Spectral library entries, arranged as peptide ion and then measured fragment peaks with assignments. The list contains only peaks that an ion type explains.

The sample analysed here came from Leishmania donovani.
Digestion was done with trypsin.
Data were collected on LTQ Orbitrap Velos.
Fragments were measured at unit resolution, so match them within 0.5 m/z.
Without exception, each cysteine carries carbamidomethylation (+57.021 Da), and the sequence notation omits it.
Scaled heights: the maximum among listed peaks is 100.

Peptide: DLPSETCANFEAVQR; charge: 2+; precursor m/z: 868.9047
303.3 33 y2
402.2 35 y3
473.3 71 y4
542.2 17 b5
602.3 28 y5
625.2 14 b6-H2O
749.4 47 y6
754.9 100 y13 2+
803.3 15 b7
934.6 81 y8
1094.5 75 y9
1118.5 16 b10-NH3
1135.5 13 b10
1195.7 16 y10
1247.5 11 b11-NH3
1264.6 44 b11
1335.5 31 b12
1434.5 20 b13
1545.8 15 b14-NH3
1562.8 16 b14
Reliability: almost certain

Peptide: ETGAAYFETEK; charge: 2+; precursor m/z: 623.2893
203.1 6 a2
213.1 8 b2-H2O
231.0 23 b2
341.1 57 b4-H2O
377.2 5 y3
412.1 89 b5-H2O
413.1 7 b5-H2O 13C
430.1 7 b5
488.2 5 y4-H2O
506.3 34 y4
508.5 38 y9 2+
575.3 68 b6-H2O
593.2 9 b6
636.3 6 y5-NH3
653.3 98 y5
654.4 11 y5 13C
816.4 100 y6
851.4 8 b8-H2O
887.4 66 y7
1015.6 43 y9
1016.5 8 y9 13C
1116.5 8 y10
Reliability: almost certain

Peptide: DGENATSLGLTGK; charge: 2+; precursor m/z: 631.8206
204.1 23 y2
302.2 11 b3
305.2 23 y3
399.2 9 b4-NH3
416.3 13 b4
470.3 31 b5-NH3
475.3 60 y5
487.2 34 b5
570.3 37 b6-H2O
588.3 55 y6
657.4 16 y7-H2O
675.4 76 y7
770.4 51 b8-H2O
776.5 100 y8
828.4 11 b9-NH3
847.5 61 y9
958.5 10 b10
961.6 42 y10
1098.6 10 b12-H2O
Reliability: almost certain